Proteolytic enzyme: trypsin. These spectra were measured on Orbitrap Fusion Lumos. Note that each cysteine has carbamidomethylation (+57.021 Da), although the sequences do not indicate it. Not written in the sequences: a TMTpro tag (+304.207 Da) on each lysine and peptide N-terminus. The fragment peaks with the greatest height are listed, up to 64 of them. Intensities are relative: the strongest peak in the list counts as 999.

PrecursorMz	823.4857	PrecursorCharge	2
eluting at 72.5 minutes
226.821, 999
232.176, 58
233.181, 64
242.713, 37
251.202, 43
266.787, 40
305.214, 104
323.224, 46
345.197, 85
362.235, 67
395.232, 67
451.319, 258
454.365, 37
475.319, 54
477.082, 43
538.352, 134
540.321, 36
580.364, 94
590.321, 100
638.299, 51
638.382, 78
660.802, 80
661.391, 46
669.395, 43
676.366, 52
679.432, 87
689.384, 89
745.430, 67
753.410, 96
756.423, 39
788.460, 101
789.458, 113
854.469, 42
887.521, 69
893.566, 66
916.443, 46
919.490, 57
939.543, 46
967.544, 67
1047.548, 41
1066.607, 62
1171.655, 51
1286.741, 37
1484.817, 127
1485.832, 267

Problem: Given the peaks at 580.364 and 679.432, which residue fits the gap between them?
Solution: Measured gap 99.068 versus residue mass 99.068: a match to valine (V).

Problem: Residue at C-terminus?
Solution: Lysine, written K.

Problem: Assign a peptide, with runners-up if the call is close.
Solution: GIYDTLVEK, firm, 99%

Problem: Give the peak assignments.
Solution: 305.214 = intact tag, 362.235 = b1, 451.319 = y1, 475.319 = b2, 580.364 = y2, 638.382 = b3, 679.432 = y3, 753.410 = b4, 854.469 = b5, 893.566 = y5, 939.543 = a6, 967.544 = b6, 1066.607 = b7, 1171.655 = y7

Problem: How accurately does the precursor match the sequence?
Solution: The computed m/z is 823.4865; the error is therefore -0.9 ppm.

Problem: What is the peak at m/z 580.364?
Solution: m/z 580.364: y2, the last 2 residues (EK), charge 1+.

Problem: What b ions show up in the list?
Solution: b1, b2, b3, b4, b5, b6 and b7.

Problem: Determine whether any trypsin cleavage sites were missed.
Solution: No missed cleavages.